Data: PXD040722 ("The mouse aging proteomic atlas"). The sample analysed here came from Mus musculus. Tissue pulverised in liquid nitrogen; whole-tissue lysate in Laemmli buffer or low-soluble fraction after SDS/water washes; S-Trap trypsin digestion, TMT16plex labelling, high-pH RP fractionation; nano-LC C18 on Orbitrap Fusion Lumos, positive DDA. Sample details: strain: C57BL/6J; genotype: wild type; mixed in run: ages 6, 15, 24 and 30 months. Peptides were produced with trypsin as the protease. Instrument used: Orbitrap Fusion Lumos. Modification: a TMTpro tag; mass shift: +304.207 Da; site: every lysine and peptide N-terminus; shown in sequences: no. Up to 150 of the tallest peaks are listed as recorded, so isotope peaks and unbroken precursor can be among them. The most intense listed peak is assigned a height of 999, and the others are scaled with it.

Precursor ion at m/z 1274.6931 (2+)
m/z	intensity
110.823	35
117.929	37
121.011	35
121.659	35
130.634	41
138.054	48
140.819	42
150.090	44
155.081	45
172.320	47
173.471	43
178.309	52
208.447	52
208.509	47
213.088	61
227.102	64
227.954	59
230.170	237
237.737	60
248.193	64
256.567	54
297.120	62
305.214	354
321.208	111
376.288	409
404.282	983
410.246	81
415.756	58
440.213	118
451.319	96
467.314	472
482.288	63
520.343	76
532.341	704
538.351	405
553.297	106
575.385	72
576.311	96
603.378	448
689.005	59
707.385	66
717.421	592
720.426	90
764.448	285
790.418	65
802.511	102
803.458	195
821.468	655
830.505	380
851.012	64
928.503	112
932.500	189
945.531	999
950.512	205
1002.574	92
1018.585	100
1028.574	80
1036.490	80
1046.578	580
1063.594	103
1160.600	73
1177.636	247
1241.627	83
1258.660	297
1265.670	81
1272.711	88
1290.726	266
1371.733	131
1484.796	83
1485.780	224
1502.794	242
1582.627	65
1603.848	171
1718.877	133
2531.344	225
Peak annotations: -
Candidates, best first: none found